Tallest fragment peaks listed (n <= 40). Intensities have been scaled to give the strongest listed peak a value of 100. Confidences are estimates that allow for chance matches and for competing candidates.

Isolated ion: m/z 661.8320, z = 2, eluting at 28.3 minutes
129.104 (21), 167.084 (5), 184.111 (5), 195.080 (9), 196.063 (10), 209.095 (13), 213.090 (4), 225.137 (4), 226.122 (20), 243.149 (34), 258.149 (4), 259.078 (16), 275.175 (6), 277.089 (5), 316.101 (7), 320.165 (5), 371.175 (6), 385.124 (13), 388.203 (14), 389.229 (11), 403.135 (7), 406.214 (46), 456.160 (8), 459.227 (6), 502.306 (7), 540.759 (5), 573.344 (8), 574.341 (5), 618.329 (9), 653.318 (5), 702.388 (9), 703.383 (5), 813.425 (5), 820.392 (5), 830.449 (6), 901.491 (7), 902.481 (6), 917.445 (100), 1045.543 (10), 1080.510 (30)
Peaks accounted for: 618.329 (y6) | 820.392 (y8) | 917.445 (y9) | 459.227 (y9++) | 1080.510 (y10) | 540.759 (y10++) | 243.149 (b2) | 406.214 (b3) | 225.137 (b2-H2O) | 226.122 (b2-NH3) | 388.203 (b3-H2O) | 653.318 (prec-NH3++) | 258.149 (internal LSG)
Suggested sequence: NKYPSDLSGGER (90%)
PTMs: none
Monoisotopic mass: 1321.6262 Da
Precursor mass error: +17.5 ppm
Explained intensity: 56%
Bond coverage: 4 of 11
Apparently also in the isolation window: EM(ox)GSAQEALNQK [z=2] - 275.175 (y2) | 277.089 (b2) | 502.306 (y4) | 573.344 (y5) | 702.388 (y6) | 830.449 (y7) | 901.491 (y8) | 1045.543 (y10)

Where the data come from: Sample details: material: bacterial cells; medium: meat simulation medium; time: exponential growth phase. Cleavage enzyme: trypsin. The spectra come from Q Exactive HF-X, and fragmentation was by HCD.